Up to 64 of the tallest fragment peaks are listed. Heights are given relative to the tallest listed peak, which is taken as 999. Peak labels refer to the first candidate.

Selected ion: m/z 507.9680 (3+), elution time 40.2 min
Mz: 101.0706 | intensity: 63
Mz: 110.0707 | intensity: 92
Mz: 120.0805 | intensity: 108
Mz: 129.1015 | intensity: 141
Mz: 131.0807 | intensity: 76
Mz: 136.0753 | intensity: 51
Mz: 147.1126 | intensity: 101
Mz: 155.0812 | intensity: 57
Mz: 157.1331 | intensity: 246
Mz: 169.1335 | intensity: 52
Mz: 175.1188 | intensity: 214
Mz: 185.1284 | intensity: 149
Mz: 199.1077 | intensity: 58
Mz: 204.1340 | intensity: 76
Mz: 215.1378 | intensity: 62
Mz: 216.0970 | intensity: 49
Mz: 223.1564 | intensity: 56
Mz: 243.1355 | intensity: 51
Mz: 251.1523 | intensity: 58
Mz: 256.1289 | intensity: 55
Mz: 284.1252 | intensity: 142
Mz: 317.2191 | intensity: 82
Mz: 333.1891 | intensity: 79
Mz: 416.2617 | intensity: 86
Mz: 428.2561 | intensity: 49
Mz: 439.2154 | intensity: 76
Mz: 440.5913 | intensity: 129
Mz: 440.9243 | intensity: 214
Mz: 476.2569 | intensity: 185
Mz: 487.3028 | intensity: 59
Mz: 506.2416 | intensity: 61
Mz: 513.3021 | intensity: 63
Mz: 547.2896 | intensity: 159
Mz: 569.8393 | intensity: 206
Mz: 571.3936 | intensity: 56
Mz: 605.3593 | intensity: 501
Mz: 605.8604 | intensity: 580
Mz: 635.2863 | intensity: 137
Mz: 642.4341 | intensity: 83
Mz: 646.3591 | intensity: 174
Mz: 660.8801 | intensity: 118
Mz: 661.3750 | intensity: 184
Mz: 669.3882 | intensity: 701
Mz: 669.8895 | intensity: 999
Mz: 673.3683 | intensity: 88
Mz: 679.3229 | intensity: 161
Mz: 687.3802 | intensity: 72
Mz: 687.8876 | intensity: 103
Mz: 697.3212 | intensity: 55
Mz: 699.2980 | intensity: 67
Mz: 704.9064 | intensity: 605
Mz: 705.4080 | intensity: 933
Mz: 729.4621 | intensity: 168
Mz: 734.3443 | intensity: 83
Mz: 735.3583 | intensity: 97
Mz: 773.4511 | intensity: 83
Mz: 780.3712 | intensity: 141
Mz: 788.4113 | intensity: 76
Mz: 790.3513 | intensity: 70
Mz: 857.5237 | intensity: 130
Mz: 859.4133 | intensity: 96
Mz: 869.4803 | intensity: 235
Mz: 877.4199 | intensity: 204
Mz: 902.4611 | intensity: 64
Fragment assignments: y13(2+) 13C at 669.8895, y14(2+) 13C at 705.4080, y13(2+) at 669.3882, y14(2+) at 704.9064, y12(2+) 13C at 605.8604, y12(2+) at 605.3593, a2 at 157.1331, y9 at 869.4803, y1 at 175.1188, y11(2+) at 569.8393, b2 at 185.1284, y13-NH3(2+) at 660.8801, y7 at 673.3683, y4 at 416.2617, y10(2+) at 513.3021, immonium Q at 101.0706, y5 at 487.3028
Suggested sequence: IAQALRPVGEAAAVR
Match probability: 0.99
Mods: none | Molecular formula: C66H116N22O19 | Calculated mass: 1520.8787 Da | Precursor error: +2.3 ppm | Explained intensity: 56% | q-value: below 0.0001 | From protein: Rhoptry metalloprotease toxolysin TLN1 (TLN1, S8G9G0) | Protein positions: 1206-1220 | Protein's organism: Toxoplasma gondii

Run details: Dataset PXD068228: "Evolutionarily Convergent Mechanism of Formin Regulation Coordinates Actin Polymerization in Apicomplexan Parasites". Taxon: Toxoplasma gondii ME49. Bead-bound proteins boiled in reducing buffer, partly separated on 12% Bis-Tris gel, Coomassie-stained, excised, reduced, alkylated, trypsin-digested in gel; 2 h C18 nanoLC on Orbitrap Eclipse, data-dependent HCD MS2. Sample details: strain: ME49; extract: in-gel tryptic digest. Protein digestion was performed with trypsin. Instrument: Orbitrap Eclipse.